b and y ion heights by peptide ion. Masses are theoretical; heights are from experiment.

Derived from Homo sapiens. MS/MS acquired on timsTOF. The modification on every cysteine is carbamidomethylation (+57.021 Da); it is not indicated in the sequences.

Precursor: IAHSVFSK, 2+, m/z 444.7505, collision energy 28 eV
```
234.145,100.0 y2;
322.187,99.3 b3;
381.213,41.0 y3;
409.219,61.1 b4;
480.282,61.9 y4;
508.288,59.0 b5;
567.314,67.6 y5;
655.356,54.0 b6;
704.373,58.3 y6;
742.388,61.1 b7;
775.410,41.0 y7
```

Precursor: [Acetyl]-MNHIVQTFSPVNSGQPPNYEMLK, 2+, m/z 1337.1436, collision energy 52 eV
```
765.371,66.2 b6;
894.439,42.7 y7;
991.492,47.8 y8;
1100.519,36.8 b9;
1176.572,29.4 y10;
1296.641,42.7 b11;
1377.647,100.0 y12
```

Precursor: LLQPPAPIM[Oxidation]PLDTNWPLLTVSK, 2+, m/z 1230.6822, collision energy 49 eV
```
333.213,64.3 y3;
355.234,94.9 b3;
452.287,100.0 b4;
547.345,89.8 y5;
620.377,74.5 b6;
757.482,76.5 y7;
830.513,67.3 b8;
977.549,63.3 b9;
1158.652,43.9 y10;
1483.816,39.8 y13
```

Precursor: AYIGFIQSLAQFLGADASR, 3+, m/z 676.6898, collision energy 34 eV
```
448.215,61.3 y4;
576.274,78.2 y6;
689.358,100.0 y7;
836.426,34.4 y8;
880.456,40.3 b8;
1035.522,42.0 y10;
1064.578,31.9 b10;
1235.638,58.8 y12;
1339.704,59.7 b12
```

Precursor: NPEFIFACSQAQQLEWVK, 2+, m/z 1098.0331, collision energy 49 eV
```
246.181,49.5 y2;
341.146,95.0 b3;
432.261,27.3 y3;
488.214,100.0 b4;
561.303,37.4 y4;
601.298,99.0 b5;
748.366,45.5 b6;
802.446,43.4 y6;
819.404,31.3 b7;
930.504,51.5 y7;
979.434,55.6 b8;
1001.541,80.8 y8;
1216.632,75.8 y10;
1376.663,58.6 y11;
1447.700,39.4 y12;
1594.768,29.3 y13
```

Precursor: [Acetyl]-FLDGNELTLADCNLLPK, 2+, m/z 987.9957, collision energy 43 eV
```
244.166,100.0 y2;
303.170,59.5 b2;
357.250,92.9 y3;
418.197,68.5 b3;
470.334,16.1 y4;
475.219,57.7 b4;
584.377,17.3 y5;
589.262,58.3 b5;
718.304,82.1 b6;
744.407,33.9 y6;
831.388,91.1 b7;
859.434,54.8 y7;
930.471,79.8 y8;
932.436,57.7 b8;
1043.555,36.9 y9;
1045.520,33.3 b9;
1116.557,64.3 b10;
1144.603,84.5 y10;
1257.687,32.2 y11;
1500.773,31.0 y13
```